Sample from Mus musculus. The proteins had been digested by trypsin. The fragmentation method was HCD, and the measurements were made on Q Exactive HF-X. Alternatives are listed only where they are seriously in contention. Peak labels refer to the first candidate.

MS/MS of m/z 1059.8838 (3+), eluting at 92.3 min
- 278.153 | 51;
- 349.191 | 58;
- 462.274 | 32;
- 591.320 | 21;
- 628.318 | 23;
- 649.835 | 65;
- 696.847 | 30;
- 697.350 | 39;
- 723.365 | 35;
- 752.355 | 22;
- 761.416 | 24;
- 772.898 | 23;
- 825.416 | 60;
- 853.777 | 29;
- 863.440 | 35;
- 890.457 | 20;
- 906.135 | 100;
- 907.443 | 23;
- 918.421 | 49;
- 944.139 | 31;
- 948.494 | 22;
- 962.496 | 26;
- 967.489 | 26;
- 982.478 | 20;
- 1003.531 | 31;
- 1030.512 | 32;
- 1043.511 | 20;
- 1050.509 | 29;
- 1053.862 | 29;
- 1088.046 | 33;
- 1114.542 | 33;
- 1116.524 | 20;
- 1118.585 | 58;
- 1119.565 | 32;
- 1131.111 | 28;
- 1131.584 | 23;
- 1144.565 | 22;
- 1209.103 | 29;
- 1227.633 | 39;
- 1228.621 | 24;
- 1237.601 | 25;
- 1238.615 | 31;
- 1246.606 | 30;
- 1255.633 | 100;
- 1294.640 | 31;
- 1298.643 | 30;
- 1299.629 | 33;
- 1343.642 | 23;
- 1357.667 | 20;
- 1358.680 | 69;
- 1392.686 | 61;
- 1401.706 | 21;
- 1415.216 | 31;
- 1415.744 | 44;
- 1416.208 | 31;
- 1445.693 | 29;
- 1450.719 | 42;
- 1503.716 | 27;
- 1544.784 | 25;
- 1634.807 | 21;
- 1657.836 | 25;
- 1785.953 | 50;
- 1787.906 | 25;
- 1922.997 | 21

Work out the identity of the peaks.
y2+ 278.153, y3+ 349.191, y4+ 462.274, y5+ 591.320, y11++ 628.318, b11++ 649.835, y12++ 696.847, y12++ M+1 697.350, b12++ 723.365, y13-NH3++ 752.355, y7+ 761.416, b13++ 772.898, y8+ 890.457, b7+ 918.421, y17-NH3++ 967.489, y9+ 1003.531, p-H2O+++ 1053.862, b18++ 1088.046, b9+ 1114.542, y10+ 1118.585, b20++ 1209.103, b10+ 1227.633, b21-H2O++ 1228.621, b21++ 1237.601, y11-NH3+ 1238.615, y11+ 1255.633, b11+ 1298.643, b23++ 1358.680, y12+ 1392.686, b24++ 1415.216, b25++ 1450.719, y13-NH3+ 1503.716, b13+ 1544.784, b15+ 1785.953, b16+ 1922.997

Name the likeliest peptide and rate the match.
GERNFQWPVLAFVIQHHDLEGLEIAMK, probability 0.99

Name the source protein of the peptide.
E3 ubiquitin-protein ligase MYCBP2 (Mycbp2, Q7TPH6), residues 3606 to 3632.